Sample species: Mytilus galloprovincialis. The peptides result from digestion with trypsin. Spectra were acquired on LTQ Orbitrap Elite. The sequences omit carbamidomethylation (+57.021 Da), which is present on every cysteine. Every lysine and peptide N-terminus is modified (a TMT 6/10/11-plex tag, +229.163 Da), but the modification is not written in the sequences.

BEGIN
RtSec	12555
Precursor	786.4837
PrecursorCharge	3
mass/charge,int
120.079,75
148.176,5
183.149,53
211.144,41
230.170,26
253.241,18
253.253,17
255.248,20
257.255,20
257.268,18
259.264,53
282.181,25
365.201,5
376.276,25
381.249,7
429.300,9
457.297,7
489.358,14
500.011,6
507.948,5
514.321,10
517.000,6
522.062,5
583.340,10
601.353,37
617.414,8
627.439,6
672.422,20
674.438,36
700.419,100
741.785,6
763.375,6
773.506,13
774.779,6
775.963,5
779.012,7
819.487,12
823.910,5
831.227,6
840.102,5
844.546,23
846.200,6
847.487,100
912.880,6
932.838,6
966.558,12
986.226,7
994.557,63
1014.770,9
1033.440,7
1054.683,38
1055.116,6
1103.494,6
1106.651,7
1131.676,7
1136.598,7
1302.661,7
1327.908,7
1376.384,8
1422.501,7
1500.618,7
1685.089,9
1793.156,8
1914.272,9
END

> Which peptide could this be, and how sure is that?
GGIGSVFFPIVPIAVGQLK
Chance of being right: 0.99

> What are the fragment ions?
| m/z | ion |
|---|---|
| 376.28 | y1 |
| 489.36 | y2 |
| 617.41 | y3 |
| 674.44 | y4 |
| 773.51 | y5 |
| 844.55 | y6 |
| 1054.68 | y8 |
| 457.30 | b3 |
| 514.32 | b4 |
| 601.35 | b5 |
| 700.42 | b6 |
| 847.49 | b7 |
| 994.56 | b8 |
| 583.34 | b5-H2O |
| 429.30 | a3 |
| 672.42 | a6 |
| 819.49 | a7 |
| 966.56 | a8 |
| 183.15 | internal-PI-CO |
| 211.14 | internal-PI |
| 282.18 | internal-PIA |
| 381.25 | internal-VPIA |
| 120.08 | imm(F) |
| 230.17 | intact tag |

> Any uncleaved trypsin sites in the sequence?
No missed sites.

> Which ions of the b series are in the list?
b3, b4, b5, b6, b7 and b8.

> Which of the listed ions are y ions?
y1, y2, y3, y4, y5, y6 and y8.

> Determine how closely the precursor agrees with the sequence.
Theoretical m/z 786.4835; mass error +0.2 ppm.